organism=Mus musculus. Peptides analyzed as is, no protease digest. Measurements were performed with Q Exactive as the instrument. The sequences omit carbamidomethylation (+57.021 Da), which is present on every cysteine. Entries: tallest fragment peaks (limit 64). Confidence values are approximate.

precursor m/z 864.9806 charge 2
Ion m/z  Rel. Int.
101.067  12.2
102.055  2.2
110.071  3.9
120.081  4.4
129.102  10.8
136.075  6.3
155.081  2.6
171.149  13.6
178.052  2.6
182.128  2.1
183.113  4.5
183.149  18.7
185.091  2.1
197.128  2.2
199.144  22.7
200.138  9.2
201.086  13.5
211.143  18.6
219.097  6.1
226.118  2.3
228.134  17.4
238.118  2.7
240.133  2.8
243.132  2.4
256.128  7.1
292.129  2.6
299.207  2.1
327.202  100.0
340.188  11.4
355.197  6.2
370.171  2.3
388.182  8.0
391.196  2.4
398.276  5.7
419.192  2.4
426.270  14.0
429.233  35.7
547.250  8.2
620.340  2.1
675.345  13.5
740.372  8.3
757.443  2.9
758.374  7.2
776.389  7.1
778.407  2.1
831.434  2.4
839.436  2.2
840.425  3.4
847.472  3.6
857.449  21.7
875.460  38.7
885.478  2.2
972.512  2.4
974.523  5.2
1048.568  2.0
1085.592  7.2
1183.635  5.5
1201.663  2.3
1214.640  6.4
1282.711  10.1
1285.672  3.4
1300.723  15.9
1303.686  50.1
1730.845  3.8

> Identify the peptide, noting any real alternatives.
VVQVPSAYQKTVPIEA
Confidence: firm
Next best: none close

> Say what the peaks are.
102.06 is E immonium, 136.08 is Y immonium, 171.15 is a2, 183.15 is int(PI-CO), 185.09 is int(PS), 197.13 is int(VP), 199.14 is b2, 200.14 is int(VQ-CO), 201.09 is y2-H2O, 211.14 is int(PI), 219.10 is y2, 228.13 is int(VQ), 238.12 is int(PSA-H2O), 243.13 is int(IE), 256.13 is int(PSA), 292.13 is int(YQ), 299.21 is a3, 327.20 is b3, 340.19 is int(PIE), 355.20 is int(VPSA), 398.28 is a4, 419.19 is int(PSAY), 426.27 is b4, 429.23 is y4, 547.25 is int(PSAYQ), 675.35 is int(PSAYQK), 757.44 is y7, 972.51 is b9, 1048.57 is y9, 1183.64 is b11-H2O, 1201.66 is b11, 1282.71 is b12-H2O, 1285.67 is y12-H2O, 1300.72 is b12, 1303.69 is y12

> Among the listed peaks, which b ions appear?
b2, b3, b4, b9, b11 and b12.

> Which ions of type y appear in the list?
y2, y4, y7, y9 and y12.

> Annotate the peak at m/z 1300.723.
Assignment for m/z 1300.723: b12, i.e. the first 12 residues (VVQVPSAYQKTV), charge 1+.